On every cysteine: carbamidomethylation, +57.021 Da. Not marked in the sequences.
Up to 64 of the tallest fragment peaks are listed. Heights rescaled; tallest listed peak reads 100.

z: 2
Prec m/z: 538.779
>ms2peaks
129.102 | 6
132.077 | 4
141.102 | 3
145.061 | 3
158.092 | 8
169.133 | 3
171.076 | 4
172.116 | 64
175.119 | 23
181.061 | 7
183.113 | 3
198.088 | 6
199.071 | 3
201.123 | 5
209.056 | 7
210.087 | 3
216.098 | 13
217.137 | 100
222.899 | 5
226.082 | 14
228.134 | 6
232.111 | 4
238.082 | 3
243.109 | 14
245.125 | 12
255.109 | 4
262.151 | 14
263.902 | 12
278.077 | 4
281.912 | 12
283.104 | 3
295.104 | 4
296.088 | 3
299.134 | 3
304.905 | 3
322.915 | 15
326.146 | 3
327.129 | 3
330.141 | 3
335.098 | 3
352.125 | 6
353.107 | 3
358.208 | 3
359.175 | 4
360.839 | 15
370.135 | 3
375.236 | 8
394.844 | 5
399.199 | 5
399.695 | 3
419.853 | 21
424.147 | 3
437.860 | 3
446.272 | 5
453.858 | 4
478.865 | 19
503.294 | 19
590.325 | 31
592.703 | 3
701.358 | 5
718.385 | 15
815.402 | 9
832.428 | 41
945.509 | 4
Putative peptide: MINQSGAISR 0.99
Chemical formula: C43H77N15O15S
Theoretical neutral mass: 1075.5444 Da
Bonds covered: 9 of 9
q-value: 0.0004
Order not shown by the fragments: none
Assigned peaks:
145.061 → int SG
158.092 → y1-17
175.119 → y1
183.113 → int IS-18
198.088 → int QS-18
201.123 → int IS
216.098 → int QS
217.137 → a2
228.134 → int IN
243.109 → int NQ
245.125 → y2-17
262.151 → y2
330.141 → int NQS
358.208 → y3-17
359.175 → b3
375.236 → y3
446.272 → y4
503.294 → y5
590.325 → y6
701.358 → y7-17
718.385 → y7
815.402 → b8
832.428 → y8
945.509 → y9

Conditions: Organism: Mytilus galloprovincialis. Recorded for this sample: material: digestive gland. Protease for the digest: trypsin. The instrument was LTQ Orbitrap Velos.